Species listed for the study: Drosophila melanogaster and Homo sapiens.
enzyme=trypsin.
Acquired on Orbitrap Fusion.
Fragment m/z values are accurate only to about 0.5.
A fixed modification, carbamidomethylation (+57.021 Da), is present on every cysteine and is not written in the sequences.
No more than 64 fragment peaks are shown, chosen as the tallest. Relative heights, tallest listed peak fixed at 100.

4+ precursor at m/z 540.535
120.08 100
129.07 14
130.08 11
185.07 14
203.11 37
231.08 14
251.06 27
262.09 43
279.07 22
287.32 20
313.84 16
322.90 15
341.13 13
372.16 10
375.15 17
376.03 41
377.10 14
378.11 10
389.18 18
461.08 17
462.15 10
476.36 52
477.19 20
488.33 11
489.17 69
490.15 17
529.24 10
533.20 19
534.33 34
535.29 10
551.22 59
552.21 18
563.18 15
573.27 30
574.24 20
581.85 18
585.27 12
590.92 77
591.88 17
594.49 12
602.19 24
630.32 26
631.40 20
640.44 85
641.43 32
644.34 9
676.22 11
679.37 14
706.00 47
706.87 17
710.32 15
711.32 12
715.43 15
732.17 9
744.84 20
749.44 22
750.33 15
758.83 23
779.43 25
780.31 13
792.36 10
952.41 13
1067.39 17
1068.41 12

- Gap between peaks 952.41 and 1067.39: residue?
  The distance between the peaks is 114.98, which fits the residue mass of aspartate (D), 115.03.

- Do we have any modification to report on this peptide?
  The answer is no.

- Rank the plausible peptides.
  TCNLIFMVLDCLKPLGHK (99%)

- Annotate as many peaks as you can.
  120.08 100 F immonium
129.07 14 y1-H2O
130.08 11 ?
185.07 14 ?
203.11 37 ?
231.08 14 ?
251.06 27 ?
262.09 43 b2
279.07 22 ?
287.32 20 ?
313.84 16 ?
322.90 15 ?
341.13 13 y3
372.16 10 ?
375.15 17 ?
376.03 41 b3
377.10 14 b3 M+1
378.11 10 ?
389.18 18 ?
461.08 17 ?
462.15 10 ?
476.36 52 ?
477.19 20 ?
488.33 11 ?
489.17 69 b4
490.15 17 b4 M+1
529.24 10 ?
533.20 19 y5-H2O
534.33 34 y9²⁺
535.29 10 ?
551.22 59 y5
552.21 18 y5 M+1
563.18 15 ?
573.27 30 ?
574.24 20 ?
581.85 18 ?
585.27 12 b5-NH3
590.92 77 y10²⁺
591.88 17 ?
594.49 12 ?
602.19 24 b5
630.32 26 ?
631.40 20 ?
640.44 85 y11²⁺
641.43 32 ?
644.34 9 ?
676.22 11 ?
679.37 14 y6
706.00 47 y12²⁺
706.87 17 ?
710.32 15 ?
711.32 12 ?
715.43 15 ?
732.17 9 ?
744.84 20 ?
749.44 22 b6
750.33 15 ?
758.83 23 ?
779.43 25 y13²⁺
780.31 13 ?
792.36 10 y7
952.41 13 y8
1067.39 17 y9
1068.41 12 y9 M+1

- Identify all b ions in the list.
  b2, b3, b4, b5 and b6.

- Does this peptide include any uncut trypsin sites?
  None present.

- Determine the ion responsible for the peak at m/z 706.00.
  m/z: 706.00 | Ion: y12²⁺ | Description: the last 12 residues (MVLDCLKPLGHK), charge 2+